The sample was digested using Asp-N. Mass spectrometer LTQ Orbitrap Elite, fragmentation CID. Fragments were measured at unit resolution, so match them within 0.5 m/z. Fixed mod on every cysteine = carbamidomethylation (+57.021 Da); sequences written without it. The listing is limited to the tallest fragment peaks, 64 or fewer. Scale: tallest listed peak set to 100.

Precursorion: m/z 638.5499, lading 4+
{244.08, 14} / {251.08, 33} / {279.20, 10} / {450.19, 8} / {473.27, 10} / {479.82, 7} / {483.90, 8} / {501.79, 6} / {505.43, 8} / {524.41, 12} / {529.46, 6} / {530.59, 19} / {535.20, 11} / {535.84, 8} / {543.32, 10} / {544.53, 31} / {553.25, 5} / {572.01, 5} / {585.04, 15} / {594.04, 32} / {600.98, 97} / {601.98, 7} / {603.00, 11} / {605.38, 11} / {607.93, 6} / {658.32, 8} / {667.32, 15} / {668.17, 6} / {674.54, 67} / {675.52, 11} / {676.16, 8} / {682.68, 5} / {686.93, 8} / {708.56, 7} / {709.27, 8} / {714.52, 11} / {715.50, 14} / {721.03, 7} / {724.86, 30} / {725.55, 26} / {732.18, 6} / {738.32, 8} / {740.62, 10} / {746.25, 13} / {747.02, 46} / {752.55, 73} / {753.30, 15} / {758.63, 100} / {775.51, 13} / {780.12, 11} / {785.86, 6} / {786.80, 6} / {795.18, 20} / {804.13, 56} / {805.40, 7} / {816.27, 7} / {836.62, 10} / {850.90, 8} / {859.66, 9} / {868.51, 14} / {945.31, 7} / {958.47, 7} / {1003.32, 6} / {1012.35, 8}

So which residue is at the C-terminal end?
K, lysine.

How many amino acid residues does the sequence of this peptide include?
Its length is 21 residues.

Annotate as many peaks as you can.
y19+++ = 758.63, y10++ = 600.98, y11++ = 674.54, y14++ = 804.13, a2+ = 251.08, b10-H2O++ = 594.04, y9++ = 544.53, y12++ = 724.86, b11-H2O++ = 667.32, y15++ = 868.51, y2+ = 244.08, y13++ = 775.51, b10++ = 603.00, y6+ = 714.52, b7++ or y4-NH3+ = 473.27, b2+ = 279.20, y11+++ = 450.19, y8++ = 479.82, b6+ = 816.27, b7+ = 945.31, y8+ = 958.47, b8++ = 501.79

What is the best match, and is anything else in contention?
* DYLHTWEGTTFIEDESHFVPK, 99%

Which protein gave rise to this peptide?
ATP-dependent 6-phosphofructokinase (pfk1, O42938), residues 560 to 580.

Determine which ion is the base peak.
m/z 758.63, ion y19+++, the last 19 residues (LHTWEGTTFIEDESHFVPK), charge 3+.